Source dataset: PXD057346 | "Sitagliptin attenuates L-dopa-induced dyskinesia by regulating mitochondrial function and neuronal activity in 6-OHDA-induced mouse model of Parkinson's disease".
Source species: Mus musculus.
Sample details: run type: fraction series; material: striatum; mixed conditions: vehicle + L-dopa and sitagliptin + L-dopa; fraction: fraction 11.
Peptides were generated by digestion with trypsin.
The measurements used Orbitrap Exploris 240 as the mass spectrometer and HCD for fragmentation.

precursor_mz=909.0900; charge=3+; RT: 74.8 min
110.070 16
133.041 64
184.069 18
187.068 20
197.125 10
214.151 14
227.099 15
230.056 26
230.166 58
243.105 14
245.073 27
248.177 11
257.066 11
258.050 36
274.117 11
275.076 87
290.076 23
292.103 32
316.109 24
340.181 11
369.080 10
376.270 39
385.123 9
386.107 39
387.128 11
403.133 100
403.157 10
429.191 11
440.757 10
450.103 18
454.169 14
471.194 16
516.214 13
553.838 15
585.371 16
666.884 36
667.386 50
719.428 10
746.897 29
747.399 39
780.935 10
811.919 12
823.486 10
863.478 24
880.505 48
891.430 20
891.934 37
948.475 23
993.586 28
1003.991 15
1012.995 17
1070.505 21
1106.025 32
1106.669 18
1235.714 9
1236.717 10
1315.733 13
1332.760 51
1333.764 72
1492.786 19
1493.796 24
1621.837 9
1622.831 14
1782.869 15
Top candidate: C[+57.0215]NQIADELC[+57.0215]EC[+57.0215]PELLGSGFRK[+229.1629]
Posterior probability: 99%
Runners-up: n/a
Modifications: carbamidomethylation on C1, carbamidomethylation on C9, carbamidomethylation on C11 and a TMT 6/10/11-plex tag on K21
Elemental formula: C111[13C]4H186N31[15N]O38S3
Precursor mass error: -14.3 ppm
Share of listed intensity explained: 79%
Bond coverage: 13 of 20
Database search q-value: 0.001
Source protein: Glutamate--cysteine ligase catalytic subunit (Gclc, P97494)
Residues the ladder does not order: C1-N2, A5-L8, S17-R20
Labelled peaks:
110.070 16 ?
133.041 64 a1+
184.069 18 ?
187.068 20 int AD
197.125 10 ?
214.151 14 ?
227.099 15 int PE
230.056 26 ?
230.166 58 whole tag
243.105 14 int NQ
245.073 27 int DE
248.177 11 ?
257.066 11 b2-H2O+
258.050 36 b2-NH3+
274.117 11 int LC[+57.0215]
275.076 87 b2+
290.076 23 int C[+57.0215]E
292.103 32 ?
316.109 24 int ADE
340.181 11 int PEL
369.080 10 ?
376.270 39 y1+
385.123 9 b3-H2O+
386.107 39 b3-NH3+
387.128 11 int EC[+57.0215]P
403.133 100 b3+
403.157 10 int ELC[+57.0215]
429.191 11 int IADE
440.757 10 y6++
450.103 18 int C[+57.0215]EC[+57.0215]
454.169 14 ?
471.194 16 ?
516.214 13 b4+
553.838 15 y8++
585.371 16 ?
666.884 36 y10++
667.386 50 y10++ iso1
719.428 10 y4-NH3+
746.897 29 y11++
747.399 39 y11++ iso1
780.935 10 ?
811.919 12 ?
823.486 10 y5+
863.478 24 y6-NH3+
880.505 48 y6+
891.430 20 y13++
891.934 37 y13++ iso1
948.475 23 ?
993.586 28 y7+
1003.991 15 ?
1012.995 17 ?
1070.505 21 ?
1106.025 32 ?
1106.669 18 y8+
1235.714 9 y9+
1236.717 10 y9+ iso1
1315.733 13 y10-NH3+
1332.760 51 y10+
1333.764 72 y10+ iso1
1492.786 19 y11+
1493.796 24 y11+ iso1
1621.837 9 y12+
1622.831 14 y12+ iso1
1782.869 15 ?